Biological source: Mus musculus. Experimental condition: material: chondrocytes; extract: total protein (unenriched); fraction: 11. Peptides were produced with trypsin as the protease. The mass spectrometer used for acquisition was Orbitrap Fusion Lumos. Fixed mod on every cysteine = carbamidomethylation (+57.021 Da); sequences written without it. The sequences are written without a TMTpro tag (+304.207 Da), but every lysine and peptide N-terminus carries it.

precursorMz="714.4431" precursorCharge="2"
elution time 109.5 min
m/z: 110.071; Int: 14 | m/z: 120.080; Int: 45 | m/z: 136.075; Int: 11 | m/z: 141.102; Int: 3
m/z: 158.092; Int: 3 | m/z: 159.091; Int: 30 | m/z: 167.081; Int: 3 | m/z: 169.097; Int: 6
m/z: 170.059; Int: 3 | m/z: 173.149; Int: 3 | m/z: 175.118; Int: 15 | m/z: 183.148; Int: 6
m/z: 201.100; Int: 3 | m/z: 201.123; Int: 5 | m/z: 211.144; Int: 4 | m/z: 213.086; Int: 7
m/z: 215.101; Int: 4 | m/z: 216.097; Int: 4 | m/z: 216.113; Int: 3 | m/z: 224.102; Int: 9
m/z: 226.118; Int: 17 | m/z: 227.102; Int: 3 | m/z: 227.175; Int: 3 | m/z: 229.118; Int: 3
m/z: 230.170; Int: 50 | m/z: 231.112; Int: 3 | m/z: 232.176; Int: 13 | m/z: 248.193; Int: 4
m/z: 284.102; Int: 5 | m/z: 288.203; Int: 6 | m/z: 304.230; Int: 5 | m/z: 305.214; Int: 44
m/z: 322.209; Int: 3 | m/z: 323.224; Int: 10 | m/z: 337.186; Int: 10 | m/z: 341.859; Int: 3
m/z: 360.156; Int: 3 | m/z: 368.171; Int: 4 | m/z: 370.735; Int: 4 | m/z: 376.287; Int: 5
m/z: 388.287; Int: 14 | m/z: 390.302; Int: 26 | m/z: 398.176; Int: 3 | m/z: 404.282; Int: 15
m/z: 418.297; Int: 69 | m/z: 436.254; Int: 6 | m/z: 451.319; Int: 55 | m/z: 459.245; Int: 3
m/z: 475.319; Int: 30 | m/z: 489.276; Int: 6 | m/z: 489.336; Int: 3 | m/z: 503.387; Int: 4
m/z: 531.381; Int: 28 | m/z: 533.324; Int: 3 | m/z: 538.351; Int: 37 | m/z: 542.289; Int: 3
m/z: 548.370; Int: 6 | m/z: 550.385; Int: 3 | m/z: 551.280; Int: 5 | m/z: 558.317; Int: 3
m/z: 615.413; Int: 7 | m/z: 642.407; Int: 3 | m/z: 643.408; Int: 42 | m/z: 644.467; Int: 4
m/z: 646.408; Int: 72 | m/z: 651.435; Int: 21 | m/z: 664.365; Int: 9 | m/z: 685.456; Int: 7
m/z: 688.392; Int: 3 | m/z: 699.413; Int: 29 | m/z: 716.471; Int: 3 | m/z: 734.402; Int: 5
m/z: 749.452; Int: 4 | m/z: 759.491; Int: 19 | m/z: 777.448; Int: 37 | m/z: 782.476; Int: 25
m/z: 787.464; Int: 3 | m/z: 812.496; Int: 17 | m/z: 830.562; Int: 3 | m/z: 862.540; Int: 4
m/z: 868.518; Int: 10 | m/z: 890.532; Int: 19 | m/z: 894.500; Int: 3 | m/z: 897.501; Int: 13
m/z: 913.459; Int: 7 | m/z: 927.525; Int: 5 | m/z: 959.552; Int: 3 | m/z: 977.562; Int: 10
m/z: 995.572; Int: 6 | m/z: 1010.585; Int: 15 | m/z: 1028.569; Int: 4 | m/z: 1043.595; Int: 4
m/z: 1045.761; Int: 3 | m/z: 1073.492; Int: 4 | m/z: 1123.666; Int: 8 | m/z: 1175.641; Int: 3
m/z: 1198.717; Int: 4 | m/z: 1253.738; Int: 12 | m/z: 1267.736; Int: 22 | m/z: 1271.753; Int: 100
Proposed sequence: LLDMLSK - 0.99
Chemical formula: C52[13C]14H116N10[15N]4O17S
Error: +0.1 ppm
Matched intensity: 38%
Protein match: Rabankyrin-5 (Ankfy1, Q810B6)
Protein positions: 1094-1100
Neutral mass: 1426.872 Da
Residues the ladder does not order: none
Annotation: 646.408 -> b3, 418.297 -> b1, 451.319 -> y1, 305.214 -> intact tag, 777.448 -> b4, 538.351 -> y2, 531.381 -> b2, 390.302 -> a1, 782.476 -> y4, 651.435 -> y3, 890.532 -> b5, 1010.585 -> y6, 897.501 -> y5, 977.562 -> b6, 749.452 -> a4, 503.387 -> a2, 862.540 -> a5, 959.552 -> b6-18, 360.156 -> int(LDM)
Probably mixed in: VAPAPAGVFTDIPISNIR, charge 3, m/z 714.75; its peaks: 175.118 -> y1, 288.203 -> y2, 475.319 -> b2, 489.276 -> y4, 643.408 -> b4, 699.413 -> y6, 812.496 -> y7, 868.518 -> b7, 927.525 -> y8, 1028.569 -> y9, 1175.641 -> y10